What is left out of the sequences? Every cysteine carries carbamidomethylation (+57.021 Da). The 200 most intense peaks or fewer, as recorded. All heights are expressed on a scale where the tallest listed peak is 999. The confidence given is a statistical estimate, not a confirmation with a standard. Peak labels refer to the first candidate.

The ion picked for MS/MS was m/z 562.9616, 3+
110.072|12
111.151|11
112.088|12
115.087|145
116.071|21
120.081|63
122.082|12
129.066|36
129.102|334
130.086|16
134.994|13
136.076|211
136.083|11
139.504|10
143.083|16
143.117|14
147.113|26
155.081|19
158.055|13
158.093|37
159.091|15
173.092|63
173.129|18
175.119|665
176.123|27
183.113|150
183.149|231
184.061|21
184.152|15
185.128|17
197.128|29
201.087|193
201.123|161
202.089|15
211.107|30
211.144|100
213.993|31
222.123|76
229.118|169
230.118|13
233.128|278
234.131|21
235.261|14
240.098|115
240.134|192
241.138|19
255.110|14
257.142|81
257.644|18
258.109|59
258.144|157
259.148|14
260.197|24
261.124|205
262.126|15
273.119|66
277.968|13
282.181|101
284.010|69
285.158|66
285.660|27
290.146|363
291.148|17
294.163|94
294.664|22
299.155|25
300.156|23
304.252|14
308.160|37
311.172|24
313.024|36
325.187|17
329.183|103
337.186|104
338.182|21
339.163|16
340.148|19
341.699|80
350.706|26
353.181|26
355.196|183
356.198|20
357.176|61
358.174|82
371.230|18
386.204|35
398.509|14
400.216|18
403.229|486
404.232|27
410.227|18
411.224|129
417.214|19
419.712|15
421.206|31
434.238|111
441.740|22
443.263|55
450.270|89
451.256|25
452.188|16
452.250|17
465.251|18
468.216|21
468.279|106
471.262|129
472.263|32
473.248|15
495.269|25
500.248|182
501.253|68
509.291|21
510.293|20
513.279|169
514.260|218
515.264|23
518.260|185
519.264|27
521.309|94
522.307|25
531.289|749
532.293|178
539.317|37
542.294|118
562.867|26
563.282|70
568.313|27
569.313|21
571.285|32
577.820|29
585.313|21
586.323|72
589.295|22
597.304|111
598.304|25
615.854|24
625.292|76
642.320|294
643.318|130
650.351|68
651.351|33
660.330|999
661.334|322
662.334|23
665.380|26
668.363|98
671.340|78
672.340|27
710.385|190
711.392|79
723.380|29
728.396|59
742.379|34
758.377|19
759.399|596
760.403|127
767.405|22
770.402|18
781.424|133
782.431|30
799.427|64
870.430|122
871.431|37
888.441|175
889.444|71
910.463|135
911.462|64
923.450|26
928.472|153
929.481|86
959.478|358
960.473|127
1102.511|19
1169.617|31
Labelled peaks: Imm-R-NH3 at 112.088, Imm-Y at 136.076, y1-NH3 at 158.093, internal-AE-CO at 173.092, y1 at 175.119, y1 M+1 at 176.123, internal-PI-CO at 183.149, internal-PI-CO M+1 at 184.152, internal-IA at 185.128, internal-AE at 201.087, internal-EV-CO at 201.123, internal-AE M+1 at 202.089, internal-EV-H2O at 211.107, internal-PI at 211.144, internal-EV at 229.118, internal-PY-CO at 233.128, internal-PY-CO M+1 at 234.131, internal-EQ-H2O at 240.098, b2-H2O at 240.134, b2-H2O M+1 at 241.138, y4-H2O++ at 257.142, y4-H2O++ M+1 at 257.644, internal-EQ at 258.109, b2 at 258.144, b2 M+1 at 259.148, internal-PY at 261.124, internal-PY M+1 at 262.126, y2-NH3 at 273.119, internal-PIA at 282.181, y2 at 290.146, y2 M+1 at 291.148, b5-H2O++ at 299.155, internal-AEV at 300.156, b5++ at 308.160, b3-H2O at 337.186, internal-VEQ-H2O at 339.163, b3 at 355.196, b3 M+1 at 356.198, internal-VEQ at 357.176, internal-PYP at 358.174, y3-NH3 at 386.204, b7++ at 400.216, y3 at 403.229, y3 M+1 at 404.232, internal-PIAE at 411.224, internal-PYPI at 471.262, internal-PYPI M+1 at 472.263, b4-H2O at 500.248, b4-H2O M+1 at 501.253, internal-PIAEV at 510.293, y4-H2O at 513.279, y4-NH3 at 514.260, y4-NH3 M+1 at 515.264, b4 at 518.260, b4 M+1 at 519.264, y4 at 531.289, y4 M+1 at 532.293, internal-PYPIA at 542.294, y10++ at 585.313, b5-H2O at 597.304, b5-H2O M+1 at 598.304, y5-H2O at 642.320, y5-H2O M+1 at 643.318, y5 at 660.330, y5 M+1 at 661.334, y5 M+2 at 662.334, internal-PYPIAE at 671.340, internal-PYPIAE M+1 at 672.340, b6-H2O at 710.385, b6-H2O M+1 at 711.392, b6 at 728.396, y6 at 759.399, y6 M+1 at 760.403, b7-H2O at 781.424, b7-H2O M+1 at 782.431, b7 at 799.427, y7-H2O at 870.430, y7-H2O M+1 at 871.431, y7 at 888.441, y7 M+1 at 889.444, b8-H2O at 910.463, b8-H2O M+1 at 911.462, b8 at 928.472, b8 M+1 at 929.481, y8 at 959.478, y8 M+1 at 960.473, y10 at 1169.617
Peptide: EKPYPIAEVEQLDR
Estimated probability: 99%
Formula: C75H119N19O25
Mass error: +0.3 ppm
Backbone bonds with an ion: 12 of 13
Protein: Lon protease homolog 2, peroxisomal (LONP2, Q86WA8)
Protein positions: 116-129
Organism: Homo sapiens
Observed mass: 1685.863 Da
Residues the ladder does not order: E1-K2

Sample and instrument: In terms of species, the sample is from Homo sapiens. The sample was digested using trypsin. MS2 fragmentation method: HCD.